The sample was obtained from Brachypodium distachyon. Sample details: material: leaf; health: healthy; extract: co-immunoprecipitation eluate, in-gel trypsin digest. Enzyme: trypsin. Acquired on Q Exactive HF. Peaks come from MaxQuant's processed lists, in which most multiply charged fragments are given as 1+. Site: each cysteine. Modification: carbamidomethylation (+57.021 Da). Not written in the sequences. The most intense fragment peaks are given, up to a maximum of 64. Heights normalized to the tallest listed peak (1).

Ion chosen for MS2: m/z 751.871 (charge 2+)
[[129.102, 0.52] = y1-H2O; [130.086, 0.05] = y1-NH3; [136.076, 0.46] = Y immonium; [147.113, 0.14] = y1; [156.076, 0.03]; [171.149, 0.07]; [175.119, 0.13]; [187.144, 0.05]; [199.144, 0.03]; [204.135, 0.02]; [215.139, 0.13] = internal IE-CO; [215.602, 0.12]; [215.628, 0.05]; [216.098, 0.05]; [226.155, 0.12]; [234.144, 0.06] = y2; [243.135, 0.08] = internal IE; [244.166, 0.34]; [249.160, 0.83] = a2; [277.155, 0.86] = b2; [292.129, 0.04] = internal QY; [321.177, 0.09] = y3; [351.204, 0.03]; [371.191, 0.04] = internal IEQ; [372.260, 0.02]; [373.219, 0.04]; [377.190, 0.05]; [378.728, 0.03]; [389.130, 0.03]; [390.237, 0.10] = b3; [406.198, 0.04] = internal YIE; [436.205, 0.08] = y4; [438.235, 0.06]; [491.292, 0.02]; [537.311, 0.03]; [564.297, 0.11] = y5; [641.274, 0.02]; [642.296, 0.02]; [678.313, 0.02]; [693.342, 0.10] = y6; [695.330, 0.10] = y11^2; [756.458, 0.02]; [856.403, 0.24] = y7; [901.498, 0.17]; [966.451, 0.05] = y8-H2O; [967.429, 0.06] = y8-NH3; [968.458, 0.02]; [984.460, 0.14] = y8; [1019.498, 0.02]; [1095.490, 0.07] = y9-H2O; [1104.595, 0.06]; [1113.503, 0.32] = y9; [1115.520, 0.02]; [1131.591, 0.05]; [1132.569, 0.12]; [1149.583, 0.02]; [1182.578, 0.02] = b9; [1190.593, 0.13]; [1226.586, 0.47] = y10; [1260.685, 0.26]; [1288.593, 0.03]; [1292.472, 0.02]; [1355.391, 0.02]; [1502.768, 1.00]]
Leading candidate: IYIEQYEKDSSK
Assignment confidence: 0.99
Mods: none; Elemental formula: C67H103N15O24; Monoisotopic mass: 1501.7300 Da; Intensity explained: 61%; Cleavages seen: 11 of 11; Observed mass: 1501.727 Da; Residues whose order the peaks leave open: none